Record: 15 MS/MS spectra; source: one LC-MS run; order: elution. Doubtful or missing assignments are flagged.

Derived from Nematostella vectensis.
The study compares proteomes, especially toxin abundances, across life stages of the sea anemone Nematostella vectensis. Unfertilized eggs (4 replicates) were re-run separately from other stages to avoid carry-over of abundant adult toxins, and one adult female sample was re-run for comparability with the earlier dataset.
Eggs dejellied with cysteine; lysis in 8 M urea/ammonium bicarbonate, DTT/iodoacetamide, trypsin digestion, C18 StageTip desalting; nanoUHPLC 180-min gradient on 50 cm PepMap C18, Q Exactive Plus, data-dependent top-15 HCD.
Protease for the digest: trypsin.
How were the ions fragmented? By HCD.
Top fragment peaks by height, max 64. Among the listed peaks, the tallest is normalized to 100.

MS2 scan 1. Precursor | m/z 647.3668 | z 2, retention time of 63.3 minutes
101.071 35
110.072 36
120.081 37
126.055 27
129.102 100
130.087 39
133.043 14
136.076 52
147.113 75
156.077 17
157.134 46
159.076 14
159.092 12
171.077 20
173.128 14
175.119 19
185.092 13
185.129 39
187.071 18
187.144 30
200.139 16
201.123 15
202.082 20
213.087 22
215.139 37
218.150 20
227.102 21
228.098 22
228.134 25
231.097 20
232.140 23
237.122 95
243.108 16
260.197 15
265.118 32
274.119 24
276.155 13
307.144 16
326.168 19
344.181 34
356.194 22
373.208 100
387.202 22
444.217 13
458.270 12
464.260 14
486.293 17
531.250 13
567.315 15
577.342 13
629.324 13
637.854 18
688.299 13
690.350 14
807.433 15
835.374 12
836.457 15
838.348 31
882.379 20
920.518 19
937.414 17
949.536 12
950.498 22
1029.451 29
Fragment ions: 147.113: y_1, 276.155: y_2, 373.208: y_3, 486.293: y_4, 836.457: y_7, 949.536: y_8, 231.097: b_2, 344.181: b_3, 807.433: b_7, 920.518: b_8, 129.102: y_1-H2O, 130.087: y_1-NH3, 213.087: b_2-H2O, 326.168: b_3-H2O, 690.350: b_6-H2O, 637.854: prec-H2O++, 464.260: int. INHV, 110.072: immonium H
Rank 1: ETIINHVIPEK selected as M+1
Assignment confidence: very strong, 99%
Matched intensity: 35%
Protein: S-adenosylmethionine synthase (NEMVEDRAFT_v1g181936, A7RTZ9)
Location: 258-268
Taxon: Nematostella vectensis

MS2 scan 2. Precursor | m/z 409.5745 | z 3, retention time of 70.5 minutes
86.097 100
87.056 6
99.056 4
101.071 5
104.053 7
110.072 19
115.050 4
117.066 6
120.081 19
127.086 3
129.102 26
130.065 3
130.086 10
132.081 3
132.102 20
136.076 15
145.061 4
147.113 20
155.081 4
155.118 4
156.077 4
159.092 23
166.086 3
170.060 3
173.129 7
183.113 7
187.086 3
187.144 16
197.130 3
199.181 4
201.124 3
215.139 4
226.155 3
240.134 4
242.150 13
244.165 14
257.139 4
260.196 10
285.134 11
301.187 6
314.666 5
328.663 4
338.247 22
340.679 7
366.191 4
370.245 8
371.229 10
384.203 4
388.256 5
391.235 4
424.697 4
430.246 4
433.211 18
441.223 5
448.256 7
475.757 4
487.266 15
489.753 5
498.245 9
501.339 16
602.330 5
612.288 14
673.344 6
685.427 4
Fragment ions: 147.113: y_1, 260.196: y_2, 388.256: y_3, 501.339: y_4, 285.134: b_2, 384.203: b_3, 441.223: b_4, 498.245: b_5, 612.288: b_6, 129.102: y_1-H2O, 130.086: y_1-NH3, 370.245: y_3-H2O, 371.229: y_3-NH3, 366.191: b_3-H2O, 257.139: a_2, 115.050: int. GG, 242.150: int. LQ, 86.097: immonium L/I, 87.056: immonium N, 101.071: immonium Q, 110.072: immonium H, 120.081: immonium F
Rank 1: HFVGGNILQIK selected as M+1
Assignment confidence: very strong, 99%
Matched intensity: 53%
Protein: NACHT domain-containing protein (NEMVEDRAFT_v1g219373, A7SY65)
Location: 466-476
Taxon: Nematostella vectensis

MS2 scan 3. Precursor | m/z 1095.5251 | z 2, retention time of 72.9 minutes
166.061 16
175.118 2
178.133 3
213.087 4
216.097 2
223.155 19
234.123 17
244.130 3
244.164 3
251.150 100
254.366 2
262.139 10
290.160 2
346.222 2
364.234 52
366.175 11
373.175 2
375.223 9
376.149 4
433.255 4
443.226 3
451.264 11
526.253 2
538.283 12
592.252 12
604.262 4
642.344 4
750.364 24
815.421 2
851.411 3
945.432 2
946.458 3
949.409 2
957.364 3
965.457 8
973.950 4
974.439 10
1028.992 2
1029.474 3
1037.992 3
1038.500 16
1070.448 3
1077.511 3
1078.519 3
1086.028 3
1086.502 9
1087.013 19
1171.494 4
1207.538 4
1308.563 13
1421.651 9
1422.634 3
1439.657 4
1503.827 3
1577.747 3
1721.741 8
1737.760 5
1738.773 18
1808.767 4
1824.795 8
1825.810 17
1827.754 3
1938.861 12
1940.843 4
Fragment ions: 262.139: y_2, 375.223: y_3, 538.283: y_4, 750.364: y_6, 851.411: y_7, 965.457: y_8, 1207.538: y_10, 1439.657: y_12, 1737.760: y_15, 1824.795: y_16, 1037.992: y_18++, 251.150: b_2, 364.234: b_3, 451.264: b_4, 244.130: y_2-H2O, 1422.634: y_12-NH3, 1029.474: y_18-NH3++, 346.222: b_3-H2O, 433.255: b_4-H2O, 1077.511: b_10-H2O, 1421.651: b_13-NH3, 223.155: a_2, 213.087: int. PD, 216.097: int. TN, 376.149: int. PDY, 604.262: int. PDYLD, 1038.500: y_18++ isotope, 1078.519: b_10-H2O isotope, 1738.773: y_15 isotope, 1825.810: y_16 isotope
Rank 1: LHISPSNMTNQNTPDYLDK selected as M+2
Assignment confidence: moderate, 75%
Could also be: LHISPSNMTNQ(deam)NTPDYLDK selected as M+1 [very weak, 20%]
Protein: histone deacetylase (NEMVEDRAFT_v1g79092, A7RFA3)
Location: 344-362
Taxon: Nematostella vectensis

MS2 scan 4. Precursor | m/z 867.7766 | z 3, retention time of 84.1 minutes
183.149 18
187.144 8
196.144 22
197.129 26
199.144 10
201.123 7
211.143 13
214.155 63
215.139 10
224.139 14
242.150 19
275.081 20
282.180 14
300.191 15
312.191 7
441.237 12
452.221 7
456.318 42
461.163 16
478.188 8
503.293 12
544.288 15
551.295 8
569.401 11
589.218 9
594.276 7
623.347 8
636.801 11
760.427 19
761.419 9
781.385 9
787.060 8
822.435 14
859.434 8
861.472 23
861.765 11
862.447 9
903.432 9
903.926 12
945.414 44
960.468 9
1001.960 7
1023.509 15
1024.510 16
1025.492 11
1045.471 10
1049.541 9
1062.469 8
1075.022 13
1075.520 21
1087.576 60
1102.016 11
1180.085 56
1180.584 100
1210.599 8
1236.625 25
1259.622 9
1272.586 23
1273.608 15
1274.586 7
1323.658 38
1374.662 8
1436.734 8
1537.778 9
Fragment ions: 503.293: y_5, 760.427: y_8, 861.472: y_9, 1087.576: y_11, 544.288: y_11++, 1259.622: y_13, 1374.662: y_14, 903.432: y_18++, 1024.510: y_20++, 1075.022: y_21++, 1180.085: y_23++, 787.060: y_23+++, 1236.625: y_24++, 242.150: b_2, 224.139: b_2-H2O, 1323.658: b_12-H2O, 214.155: a_2, 861.765: prec-NH3+++, 312.191: int. PLT, 441.237: int. PLTE, 903.926: y_18++ isotope, 1075.520: y_21++ isotope, 1180.584: y_23++ isotope
Rank 1: QIPLTEISSEKDGDPETGSIAASVR selected as M+1
Assignment confidence: strong, 90%
Matched intensity: 52%
Protein: Tetratricopeptide repeat protein 7 N-terminal domain-containing protein (NEMVEDRAFT_v1g186808, A7S813)
Location: 645-669
Taxon: Nematostella vectensis

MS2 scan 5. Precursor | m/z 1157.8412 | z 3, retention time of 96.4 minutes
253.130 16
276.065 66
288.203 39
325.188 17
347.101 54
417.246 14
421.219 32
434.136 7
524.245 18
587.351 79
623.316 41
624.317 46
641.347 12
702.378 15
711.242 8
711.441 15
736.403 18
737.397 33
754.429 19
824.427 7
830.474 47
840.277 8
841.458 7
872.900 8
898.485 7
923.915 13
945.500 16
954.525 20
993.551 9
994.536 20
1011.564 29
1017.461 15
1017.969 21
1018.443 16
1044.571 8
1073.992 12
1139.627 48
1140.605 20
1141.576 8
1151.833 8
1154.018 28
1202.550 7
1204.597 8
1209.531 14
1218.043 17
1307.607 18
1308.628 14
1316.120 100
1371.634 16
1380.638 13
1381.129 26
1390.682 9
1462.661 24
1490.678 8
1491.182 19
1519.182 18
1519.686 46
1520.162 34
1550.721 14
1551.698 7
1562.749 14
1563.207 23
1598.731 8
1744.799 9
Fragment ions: 288.203: y_2, 417.246: y_3, 587.351: y_5, 702.378: y_6, 830.474: y_7, 945.500: y_8, 1044.571: y_9, 1204.597: y_10, 1390.682: y_11, 1550.721: y_12, 1744.799: y_14, 872.900: y_14++, 1017.461: y_17++, 1073.992: y_18++, 1154.018: y_19++, 1218.043: y_20++, 1316.120: y_22++, 1380.638: y_23++, 1490.678: y_25++, 1519.182: y_26++, 276.065: b_2, 347.101: b_3, 434.136: b_4, 711.242: b_7, 840.277: b_8, 1209.531: y_20-NH3++, 1307.607: y_22-NH3++, 1371.634: y_23-H2O++, 1151.833: prec-NH3+++, 325.188: int. PVQ, 1017.969: y_17++ isotope, 1381.129: y_23++ isotope, 1491.182: y_25++ isotope, 1519.686: y_26++ isotope
Rank 1: C(cam)DASGGYEPVQC(cam)LSTTGHC(cam)WC(cam)VDKDGIEIR selected as M+1
Assignment confidence: very strong, 99%
Matched intensity: 58%
Protein: Thyroglobulin type-1 domain-containing protein (NEMVEDRAFT_v1g107313, A7S7C3)
Location: 78-107
Taxon: Nematostella vectensis

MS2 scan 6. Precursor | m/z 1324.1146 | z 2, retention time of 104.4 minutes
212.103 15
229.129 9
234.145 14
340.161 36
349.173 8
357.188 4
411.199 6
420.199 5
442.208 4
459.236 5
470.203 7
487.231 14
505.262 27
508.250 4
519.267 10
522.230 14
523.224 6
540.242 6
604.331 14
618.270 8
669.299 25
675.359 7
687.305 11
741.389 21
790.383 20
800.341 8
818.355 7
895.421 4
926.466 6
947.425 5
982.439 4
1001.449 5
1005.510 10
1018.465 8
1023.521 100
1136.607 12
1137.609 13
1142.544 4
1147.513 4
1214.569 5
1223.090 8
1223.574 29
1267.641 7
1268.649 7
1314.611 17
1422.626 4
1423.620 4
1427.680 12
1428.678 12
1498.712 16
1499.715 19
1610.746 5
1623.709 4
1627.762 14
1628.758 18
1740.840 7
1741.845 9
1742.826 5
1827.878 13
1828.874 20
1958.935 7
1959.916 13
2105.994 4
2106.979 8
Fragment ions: 234.145: y_2, 349.173: y_3, 505.262: y_5, 604.331: y_6, 741.389: y_7, 926.466: y_9, 1023.521: y_10, 1136.607: y_11, 1267.641: y_12, 1427.680: y_13, 1498.712: y_14, 1627.762: y_15, 1740.840: y_16, 1827.878: y_17, 1958.935: y_18, 2105.994: y_19, 540.242: b_5, 687.305: b_6, 818.355: b_7, 1018.465: b_9, 1147.513: b_10, 1005.510: y_10-H2O, 1610.746: y_15-NH3, 1214.569: y_22-NH3++, 522.230: b_5-H2O, 669.299: b_6-H2O, 800.341: b_7-H2O, 1001.449: b_9-NH3, 1314.611: prec-NH3++, 212.103: int. PN, 340.161: int. PNQ, 411.199: int. APNQ, 420.199: int. PGQH, 487.231: int. PNQF, 519.267: int. PGQHV, 618.270: int. PNQFM, 1137.609: y_11 isotope, 1268.649: y_12 isotope, 1428.678: y_13 isotope, 1499.715: y_14 isotope, 1628.758: y_15 isotope, 1741.845: y_16 isotope, 1828.874: y_17 isotope
Rank 1: EAPNQFMSLEAC(cam)MLPGQHVGVDSK selected as M+2
Assignment confidence: very strong, 99%
Matched intensity: 79%
Protein: Tudor domain-containing protein (NEMVEDRAFT_v1g247841, A7SWQ8)
Location: 599-622
Taxon: Nematostella vectensis

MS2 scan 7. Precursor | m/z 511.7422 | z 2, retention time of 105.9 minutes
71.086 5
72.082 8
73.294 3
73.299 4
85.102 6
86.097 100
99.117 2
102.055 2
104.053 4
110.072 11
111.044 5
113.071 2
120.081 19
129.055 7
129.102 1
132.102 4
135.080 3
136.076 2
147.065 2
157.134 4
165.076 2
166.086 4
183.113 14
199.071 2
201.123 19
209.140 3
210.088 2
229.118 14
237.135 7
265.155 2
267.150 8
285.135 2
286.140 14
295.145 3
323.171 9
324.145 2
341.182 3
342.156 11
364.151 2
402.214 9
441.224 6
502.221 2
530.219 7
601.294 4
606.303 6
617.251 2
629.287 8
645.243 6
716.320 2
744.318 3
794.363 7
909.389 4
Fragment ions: 166.086: y_1, 265.155: y_2, 402.214: y_3, 606.303: y_5, 794.363: y_7, 909.389: y_8, 229.118: b_2, 286.140: b_3, 201.123: a_2, 209.140: int. HV-CO, 237.135: int. HV, 285.135: int. FH, 342.156: int. GFH, 441.224: int. GFHV, 72.082: immonium V, 86.097: immonium L/I, 104.053: immonium M, 110.072: immonium H, 120.081: immonium F
Rank 1: LDGMGFHVF
Assignment confidence: very strong, 99%
Matched intensity: 66%

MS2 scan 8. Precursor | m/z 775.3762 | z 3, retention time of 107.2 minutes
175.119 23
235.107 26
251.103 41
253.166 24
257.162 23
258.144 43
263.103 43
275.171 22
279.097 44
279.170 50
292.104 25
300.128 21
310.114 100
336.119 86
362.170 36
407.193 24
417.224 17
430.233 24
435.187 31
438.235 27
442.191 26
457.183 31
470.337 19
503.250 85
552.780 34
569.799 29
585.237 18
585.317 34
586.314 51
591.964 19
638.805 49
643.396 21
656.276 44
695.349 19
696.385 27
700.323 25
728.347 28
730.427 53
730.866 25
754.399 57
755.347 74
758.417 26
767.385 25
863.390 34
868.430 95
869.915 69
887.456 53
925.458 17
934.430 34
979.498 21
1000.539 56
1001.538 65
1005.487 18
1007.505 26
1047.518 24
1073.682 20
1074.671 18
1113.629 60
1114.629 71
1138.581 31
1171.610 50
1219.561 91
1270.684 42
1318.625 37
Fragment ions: 275.171: y_2, 438.235: y_3, 700.323: y_5, 863.390: y_6, 934.430: y_7, 1047.518: y_8, 1219.561: y_10, 1318.625: y_11, 728.347: y_12++, 1007.505: y_17++, 310.114: b_3, 457.183: b_4, 585.237: b_5, 656.276: b_6, 755.347: b_7, 868.430: b_8, 1005.487: b_9, 503.250: b_9++, 552.780: b_10++, 638.805: b_12++, 695.349: b_13++, 730.866: b_14++, 869.915: b_16++, 257.162: y_2-H2O, 258.144: y_2-NH3, 925.458: y_16-NH3++, 292.104: b_3-H2O, 235.107: int. AY, 251.103: int. YD-CO, 263.103: int. DF, 279.097: int. YD
Rank 1: DGHFQAVIHVGDLAYDFYQK selected as M+1
Assignment confidence: very strong, 99%
Matched intensity: 51%
Protein: Purple acid phosphatase (NEMVEDRAFT_v1g208279, A7S863)
Location: 164-183
Taxon: Nematostella vectensis

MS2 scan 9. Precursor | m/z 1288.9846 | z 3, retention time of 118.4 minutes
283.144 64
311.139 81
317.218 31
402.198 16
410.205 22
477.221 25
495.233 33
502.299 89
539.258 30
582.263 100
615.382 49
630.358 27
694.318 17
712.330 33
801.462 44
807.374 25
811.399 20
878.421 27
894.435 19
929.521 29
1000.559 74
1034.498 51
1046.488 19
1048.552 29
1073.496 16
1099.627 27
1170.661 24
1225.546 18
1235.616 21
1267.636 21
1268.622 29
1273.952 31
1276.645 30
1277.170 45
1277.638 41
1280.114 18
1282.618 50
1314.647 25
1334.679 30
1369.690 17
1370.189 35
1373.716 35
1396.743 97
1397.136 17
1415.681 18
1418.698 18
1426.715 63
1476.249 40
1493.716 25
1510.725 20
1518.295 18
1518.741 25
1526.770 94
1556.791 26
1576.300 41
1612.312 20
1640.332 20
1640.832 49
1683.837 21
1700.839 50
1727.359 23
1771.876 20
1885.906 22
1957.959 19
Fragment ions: 630.358: y_6, 1048.552: y_9, 1373.716: y_12, 1369.690: y_25++, 1426.715: y_26++, 1476.249: y_27++, 1526.770: y_28++, 1576.300: y_29++, 1640.332: y_31++, 1683.837: y_32++, 1727.359: y_33++, 311.139: b_2, 410.205: b_3, 712.330: b_7, 811.399: b_8, 694.318: b_7-H2O, 894.435: b_9-H2O, 283.144: a_2, 1370.189: y_25++ isotope, 1640.832: y_31++ isotope
Rank 1: YFVSSGAVTVNADSTVQILAEEAHPLDRFDVQAANK selected as M+2
Assignment confidence: strong, 90%
Matched intensity: 34%
Protein: ATP synthase F(1) complex subunit delta, mitochondrial (NEMVEDRAFT_v1g186353, A7S6P8)
Location: 59-94
Taxon: Nematostella vectensis

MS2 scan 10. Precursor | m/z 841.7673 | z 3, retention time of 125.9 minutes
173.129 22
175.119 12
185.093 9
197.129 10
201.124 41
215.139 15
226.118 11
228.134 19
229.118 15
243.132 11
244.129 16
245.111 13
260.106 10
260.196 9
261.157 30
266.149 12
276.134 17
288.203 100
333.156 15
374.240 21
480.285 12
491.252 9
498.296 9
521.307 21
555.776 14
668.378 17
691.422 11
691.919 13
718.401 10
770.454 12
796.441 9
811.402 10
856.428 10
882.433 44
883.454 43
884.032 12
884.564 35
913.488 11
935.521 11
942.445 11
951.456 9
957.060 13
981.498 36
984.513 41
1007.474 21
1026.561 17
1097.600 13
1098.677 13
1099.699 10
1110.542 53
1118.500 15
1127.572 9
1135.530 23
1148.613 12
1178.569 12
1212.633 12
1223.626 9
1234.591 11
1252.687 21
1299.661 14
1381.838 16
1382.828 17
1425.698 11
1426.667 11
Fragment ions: 261.157: y_2, 374.240: y_3, 521.307: y_4, 668.378: y_5, 796.441: y_6, 883.454: y_7, 984.513: y_8, 1097.600: y_9, 1212.633: y_10, 1299.661: y_11, 811.402: b_8, 882.433: b_9, 981.498: b_10, 491.252: b_10++, 1110.542: b_11, 555.776: b_11++, 1223.626: b_12, 1425.698: b_14, 244.129: y_2-NH3, 228.134: int. GAV
Rank 1: SVTLHDTGAVELSDLTSQFFLNK selected as M+1
Assignment confidence: very strong, 99%
Matched intensity: 38%

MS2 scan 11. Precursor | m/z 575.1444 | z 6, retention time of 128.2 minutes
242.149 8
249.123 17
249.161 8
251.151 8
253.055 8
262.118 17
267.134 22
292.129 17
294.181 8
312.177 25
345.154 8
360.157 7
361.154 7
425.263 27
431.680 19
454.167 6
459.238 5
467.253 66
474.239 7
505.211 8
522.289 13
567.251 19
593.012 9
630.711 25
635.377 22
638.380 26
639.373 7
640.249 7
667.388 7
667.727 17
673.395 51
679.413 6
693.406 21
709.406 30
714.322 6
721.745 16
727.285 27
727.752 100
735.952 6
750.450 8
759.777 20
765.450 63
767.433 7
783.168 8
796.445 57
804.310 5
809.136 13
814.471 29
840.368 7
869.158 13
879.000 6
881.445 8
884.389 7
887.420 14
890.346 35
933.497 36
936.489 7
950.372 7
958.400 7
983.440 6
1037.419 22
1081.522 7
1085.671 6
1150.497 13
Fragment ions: 312.177: y_2, 425.263: y_3, 638.380: y_5, 709.406: y_6, 796.445: y_7, 933.497: y_8, 467.253: y_8++, 593.012: y_15+++, 630.711: y_16+++, 673.395: y_17+++, 727.752: y_18+++, 765.450: y_19+++, 814.471: y_20+++, 567.251: b_5, 840.368: b_7, 1150.497: b_9, 242.149: int. QI, 251.151: int. HI, 292.129: int. YQ, 454.167: int. SNDH
Rank 1: LSNDHIC(cam)YFLYQILRGLKYIHSANVLHR selected as M+2
Assignment confidence: very strong, 98%
Matched intensity: 55%
Protein: Mitogen-activated protein kinase (NEMVEDRAFT_v1g116697, A7SFQ0)
Location: 117-144
Taxon: Nematostella vectensis

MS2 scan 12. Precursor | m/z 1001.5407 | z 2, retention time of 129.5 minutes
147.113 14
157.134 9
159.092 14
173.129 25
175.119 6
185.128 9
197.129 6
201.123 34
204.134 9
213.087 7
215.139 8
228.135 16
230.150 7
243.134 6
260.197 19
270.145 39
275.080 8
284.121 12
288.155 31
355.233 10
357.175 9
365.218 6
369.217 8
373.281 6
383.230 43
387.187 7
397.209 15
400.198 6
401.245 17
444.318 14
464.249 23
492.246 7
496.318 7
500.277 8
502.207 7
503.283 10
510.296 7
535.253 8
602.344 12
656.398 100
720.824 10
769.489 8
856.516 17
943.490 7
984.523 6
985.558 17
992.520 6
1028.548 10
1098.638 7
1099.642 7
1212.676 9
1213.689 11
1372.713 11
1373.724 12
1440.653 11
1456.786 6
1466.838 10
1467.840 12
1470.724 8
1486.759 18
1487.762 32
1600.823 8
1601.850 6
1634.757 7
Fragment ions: 147.113: y_1, 260.197: y_2, 373.281: y_3, 444.318: y_4, 656.398: y_6, 769.489: y_7, 856.516: y_8, 985.558: y_9, 1098.638: y_10, 1212.676: y_11, 1372.713: y_12, 1486.759: y_13, 201.123: b_2, 288.155: b_3, 270.145: b_3-H2O, 383.230: b_4-H2O, 496.318: b_5-H2O, 173.129: a_2, 157.134: int. AI-CO, 185.128: int. AI, 213.087: int. PD, 215.139: int. LE-CO, 228.135: int. IN, 243.134: int. LE, 275.080: int. NC(cam), 357.175: int. NLE, 397.209: int. IPDA, 502.207: int. INC(cam)N, 510.296: int. PDAIL, 1099.642: y_10 isotope, 1213.689: y_11 isotope, 1373.724: y_12 isotope, 1487.762: y_13 isotope
Rank 1: SLSLINC(cam)NLESIPDAILK selected as M+2
Assignment confidence: moderate, 75%
Could also be: SLSLIN(deam)C(cam)NLESIPDAILK selected as M+1 [very weak, 20%]
Protein: LRRC8 pannexin-like TM region domain-containing protein (NEMVEDRAFT_v1g11702, A7SYJ2)
Location: 466-483
Taxon: Nematostella vectensis

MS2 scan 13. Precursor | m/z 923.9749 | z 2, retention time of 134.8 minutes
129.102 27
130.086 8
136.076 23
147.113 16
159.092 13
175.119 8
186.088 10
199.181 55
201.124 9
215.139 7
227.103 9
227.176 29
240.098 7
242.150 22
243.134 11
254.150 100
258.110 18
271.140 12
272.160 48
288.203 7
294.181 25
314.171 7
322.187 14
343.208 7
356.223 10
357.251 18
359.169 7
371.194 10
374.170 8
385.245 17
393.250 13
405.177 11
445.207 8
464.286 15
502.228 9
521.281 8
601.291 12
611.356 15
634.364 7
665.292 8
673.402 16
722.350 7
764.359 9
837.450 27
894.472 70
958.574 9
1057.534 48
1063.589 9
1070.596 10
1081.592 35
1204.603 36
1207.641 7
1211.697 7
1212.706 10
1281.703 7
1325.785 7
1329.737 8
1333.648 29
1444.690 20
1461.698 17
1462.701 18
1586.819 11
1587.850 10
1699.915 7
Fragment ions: 147.113: y_1, 294.181: y_2, 393.250: y_3, 464.286: y_4, 611.356: y_5, 837.450: y_7, 894.472: y_8, 1057.534: y_9, 1204.603: y_10, 1333.648: y_11, 1461.698: y_12, 272.160: b_3, 385.245: b_4, 129.102: y_1-H2O, 130.086: y_1-NH3, 1444.690: y_12-NH3, 722.350: y_12-H2O++, 254.150: b_3-H2O, 357.251: a_4, 199.181: int. LI-CO, 201.124: int. SL, 227.103: int. PE, 227.176: int. LI, 240.098: int. QE-H2O, 242.150: int. IQ, 258.110: int. QE, 371.194: int. IQE, 374.170: int. PEF, 405.177: int. QEF, 445.207: int. PEFA, 136.076: immonium Y, 1462.701: y_12 isotope
Rank 1: ASLIQEFYGPEFAVFK selected as M+1
Assignment confidence: very strong, 99%
Matched intensity: 71%
Protein: PUM-HD domain-containing protein (NEMVEDRAFT_v1g184407, A7S171)
Location: 255-270
Taxon: Nematostella vectensis

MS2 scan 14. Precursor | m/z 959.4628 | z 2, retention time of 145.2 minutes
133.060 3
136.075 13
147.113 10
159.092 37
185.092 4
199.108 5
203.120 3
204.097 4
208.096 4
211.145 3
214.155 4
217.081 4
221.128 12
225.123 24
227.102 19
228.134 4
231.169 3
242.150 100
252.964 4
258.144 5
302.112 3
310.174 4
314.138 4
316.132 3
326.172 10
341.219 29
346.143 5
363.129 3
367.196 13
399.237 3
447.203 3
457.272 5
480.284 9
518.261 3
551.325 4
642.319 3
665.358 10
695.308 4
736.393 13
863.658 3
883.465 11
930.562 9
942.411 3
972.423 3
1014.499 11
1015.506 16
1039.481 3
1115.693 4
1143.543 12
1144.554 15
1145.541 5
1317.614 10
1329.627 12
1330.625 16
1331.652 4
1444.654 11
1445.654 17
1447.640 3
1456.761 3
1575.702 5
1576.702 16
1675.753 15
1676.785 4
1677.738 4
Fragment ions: 147.113: y_1, 310.174: y_2, 367.196: y_3, 480.284: y_4, 551.325: y_5, 665.358: y_6, 736.393: y_7, 883.465: y_8, 1014.499: y_9, 1143.543: y_10, 1329.627: y_11, 1444.654: y_12, 1575.702: y_13, 242.150: b_2, 341.219: b_3, 225.123: b_2-NH3, 214.155: a_2, 228.134: int. QV, 302.112: int. DW, 346.143: int. VMD, 136.075: immonium Y, 159.092: immonium W, 1015.506: y_9 isotope, 1144.554: y_10 isotope, 1330.625: y_11 isotope, 1445.654: y_12 isotope, 1576.702: y_13 isotope
Rank 1: LQVMDWEMFANALGYK selected as M+2
Assignment confidence: very strong, 99%
Matched intensity: 69%
Protein: beta-N-acetylhexosaminidase (NEMVEDRAFT_v1g201552, A7RSQ4)
Location: 789-804
Taxon: Nematostella vectensis

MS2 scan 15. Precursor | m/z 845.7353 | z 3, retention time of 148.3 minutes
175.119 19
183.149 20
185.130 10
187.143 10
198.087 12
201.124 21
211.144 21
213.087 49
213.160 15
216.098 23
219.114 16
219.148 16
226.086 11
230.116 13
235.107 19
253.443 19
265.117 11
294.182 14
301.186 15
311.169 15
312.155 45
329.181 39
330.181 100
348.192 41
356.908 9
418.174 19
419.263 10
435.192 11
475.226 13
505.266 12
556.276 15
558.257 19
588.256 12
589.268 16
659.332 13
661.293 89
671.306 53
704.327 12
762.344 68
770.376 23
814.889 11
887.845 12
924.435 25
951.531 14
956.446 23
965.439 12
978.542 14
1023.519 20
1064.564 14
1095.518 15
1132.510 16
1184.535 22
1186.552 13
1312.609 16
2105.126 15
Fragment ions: 294.182: y_2, 556.276: y_4, 671.306: y_5, 770.376: y_6, 956.446: y_7, 1184.535: y_9, 1312.609: y_10, 201.124: b_2, 348.192: b_3, 659.332: b_6, 330.181: b_3-H2O, 312.155: int. VPD
Rank 1: ISFVPDVYTQ(deam)AQNNWVDDFFK selected as M+1
Assignment confidence: weak, 60%
Could also be: ISFVPDVYTQAQNNWVDDFFK selected as M+2 [very weak, 20%]; ISFVPDVYTQAQ(deam)NNWVDDFFK selected as M+1 [very weak, 10%]
Protein: E3 UFM1-protein ligase 1 homolog (v1g184952, A7S2N8)
Location: 243-263
Taxon: Nematostella vectensis